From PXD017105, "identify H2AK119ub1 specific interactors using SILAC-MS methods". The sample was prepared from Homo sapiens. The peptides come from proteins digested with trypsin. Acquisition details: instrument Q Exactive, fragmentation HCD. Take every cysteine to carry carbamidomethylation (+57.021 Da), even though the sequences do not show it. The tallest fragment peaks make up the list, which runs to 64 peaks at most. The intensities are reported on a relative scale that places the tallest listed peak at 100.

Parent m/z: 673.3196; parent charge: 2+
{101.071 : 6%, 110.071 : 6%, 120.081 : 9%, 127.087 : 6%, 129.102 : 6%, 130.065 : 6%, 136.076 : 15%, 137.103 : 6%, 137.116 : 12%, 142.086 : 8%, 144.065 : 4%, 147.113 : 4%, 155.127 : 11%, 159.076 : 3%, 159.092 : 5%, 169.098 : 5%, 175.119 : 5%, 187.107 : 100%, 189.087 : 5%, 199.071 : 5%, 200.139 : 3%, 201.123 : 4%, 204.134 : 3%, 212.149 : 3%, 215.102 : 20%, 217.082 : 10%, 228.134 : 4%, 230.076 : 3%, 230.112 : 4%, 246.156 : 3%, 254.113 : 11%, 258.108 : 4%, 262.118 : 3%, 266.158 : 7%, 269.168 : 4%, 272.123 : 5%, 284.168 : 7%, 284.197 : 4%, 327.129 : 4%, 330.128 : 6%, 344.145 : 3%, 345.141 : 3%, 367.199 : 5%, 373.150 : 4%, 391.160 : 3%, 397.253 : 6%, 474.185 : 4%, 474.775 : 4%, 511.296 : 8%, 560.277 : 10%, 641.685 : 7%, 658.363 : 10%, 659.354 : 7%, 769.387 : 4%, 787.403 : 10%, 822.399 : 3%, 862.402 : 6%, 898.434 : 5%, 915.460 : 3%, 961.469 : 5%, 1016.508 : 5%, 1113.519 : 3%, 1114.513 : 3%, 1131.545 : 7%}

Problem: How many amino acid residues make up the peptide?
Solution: Its length is 11 residues.

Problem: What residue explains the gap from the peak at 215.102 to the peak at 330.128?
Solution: The peaks are 115.026 apart, matching aspartate (D) with residue mass 115.027.

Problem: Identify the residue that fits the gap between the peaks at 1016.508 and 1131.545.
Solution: A difference of 115.037 is observed; it matches aspartate (D), residue mass 115.027.

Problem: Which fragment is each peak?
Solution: 155.127 y1 | 284.168 y2 | 397.253 y3 | 511.296 y4 | 658.363 y5 | 787.403 y6 | 915.460 y7 | 1016.508 y8 | 1131.545 y9 | 215.102 b2 | 330.128 b3 | 137.116 y1-H2O | 266.158 y2-H2O | 769.387 y6-H2O | 898.434 y7-NH3 | 1113.519 y9-H2O | 1114.513 y9-NH3 | 187.107 a2 | 189.087 int(DT-CO) | 199.071 int(DT-H2O) | 200.139 int(NL-CO) | 217.082 int(DT) | 228.134 int(NL) | 230.112 int(TQ) | 258.108 int(QE) | 262.118 int(FN) | 327.129 int(DTQ-H2O) | 345.141 int(DTQ) | 373.150 int(EFN-H2O) | 391.160 int(EFN) | 474.185 int(DTQE) | 101.071 immonium Q | 120.081 immonium F

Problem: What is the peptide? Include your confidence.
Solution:
* DVDTQEFNLEK[+8.0142] (prob. 99%)

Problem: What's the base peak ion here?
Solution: That's a2 at m/z 187.107, in other words the first 2 residues (DV), charge 1+, minus CO.

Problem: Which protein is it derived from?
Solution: 40S small subunit processome assembly factor 1 (FSAF1, Q8NDD1), residues 160 to 170.

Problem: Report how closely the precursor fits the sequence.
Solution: By calculation the m/z is 673.3217, which means an error of -3.1 ppm.

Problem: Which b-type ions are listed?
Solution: b2 and b3.